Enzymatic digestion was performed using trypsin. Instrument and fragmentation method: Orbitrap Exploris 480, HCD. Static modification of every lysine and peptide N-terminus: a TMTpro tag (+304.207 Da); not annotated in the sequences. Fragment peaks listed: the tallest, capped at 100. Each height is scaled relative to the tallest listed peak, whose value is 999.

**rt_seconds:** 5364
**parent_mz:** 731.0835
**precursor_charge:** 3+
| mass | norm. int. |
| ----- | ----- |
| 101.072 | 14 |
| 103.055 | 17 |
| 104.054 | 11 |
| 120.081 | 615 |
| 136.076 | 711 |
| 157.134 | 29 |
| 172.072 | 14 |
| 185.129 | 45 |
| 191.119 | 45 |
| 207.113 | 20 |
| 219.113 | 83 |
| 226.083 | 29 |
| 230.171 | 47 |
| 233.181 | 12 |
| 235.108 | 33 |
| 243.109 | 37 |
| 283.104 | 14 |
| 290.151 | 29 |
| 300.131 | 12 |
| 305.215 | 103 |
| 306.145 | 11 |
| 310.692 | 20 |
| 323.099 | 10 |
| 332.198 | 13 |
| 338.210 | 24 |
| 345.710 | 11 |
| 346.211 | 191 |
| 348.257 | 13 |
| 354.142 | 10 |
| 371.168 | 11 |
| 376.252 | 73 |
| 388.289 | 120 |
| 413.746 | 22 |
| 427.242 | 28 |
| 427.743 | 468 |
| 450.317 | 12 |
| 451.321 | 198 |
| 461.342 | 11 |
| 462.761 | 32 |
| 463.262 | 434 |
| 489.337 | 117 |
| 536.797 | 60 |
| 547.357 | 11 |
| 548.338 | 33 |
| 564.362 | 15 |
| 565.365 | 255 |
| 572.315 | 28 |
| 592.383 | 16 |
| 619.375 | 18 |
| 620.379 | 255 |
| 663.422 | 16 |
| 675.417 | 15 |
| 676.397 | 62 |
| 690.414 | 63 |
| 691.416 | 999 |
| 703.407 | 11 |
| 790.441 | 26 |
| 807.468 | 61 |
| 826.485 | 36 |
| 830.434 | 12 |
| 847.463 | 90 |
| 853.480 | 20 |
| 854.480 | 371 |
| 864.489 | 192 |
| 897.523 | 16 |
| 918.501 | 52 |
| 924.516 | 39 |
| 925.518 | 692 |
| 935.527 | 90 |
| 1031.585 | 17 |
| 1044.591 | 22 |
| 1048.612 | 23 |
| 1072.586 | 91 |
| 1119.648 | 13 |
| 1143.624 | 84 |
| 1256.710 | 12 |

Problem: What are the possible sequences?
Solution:
#1 ALMAYAFALAGNQNK, 99%

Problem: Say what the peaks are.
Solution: imm(Q) = 101.072; imm(M) = 104.054; imm(F) = 120.081; imm(Y) = 136.076; internal AL-CO = 157.134; internal GN = 172.072; internal AL = 185.129; internal AF-CO = 191.119; internal AY-CO = 207.113; internal AF = 219.113; internal AY = 235.108; internal NQ = 243.109; internal AFA = 290.151; internal GNQ = 300.131; whole tag = 305.215; internal AYA = 306.145; internal FAL = 332.198; a1 = 348.257; internal AGNQ = 371.168; b1 = 376.252; y1 = 451.321; a2 = 461.342; b2 = 489.337; y2-H2O = 547.357; y2-NH3 = 548.338; y2 = 565.365; a3 = 592.383; b3 = 620.379; a4 = 663.422; y3-H2O = 675.417; y3-NH3 = 676.397; b4 = 691.416; y4-NH3 = 790.441; y4 = 807.468; a5 = 826.485; y5-NH3 = 847.463; b5 = 854.480; y5 = 864.489; a6 = 897.523; y6-NH3 = 918.501; b6 = 925.518; y6 = 935.527; y7-NH3 = 1031.585; a7 = 1044.591; y7 = 1048.612; b7 = 1072.586; y8 = 1119.648; b8 = 1143.624; b9 = 1256.710

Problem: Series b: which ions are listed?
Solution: b1, b2, b3, b4, b5, b6, b7, b8 and b9.

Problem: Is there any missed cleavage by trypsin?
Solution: Zero missed sites.

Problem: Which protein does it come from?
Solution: Murinoglobulin-1 (Mug1, P28665), residues 1150 to 1164.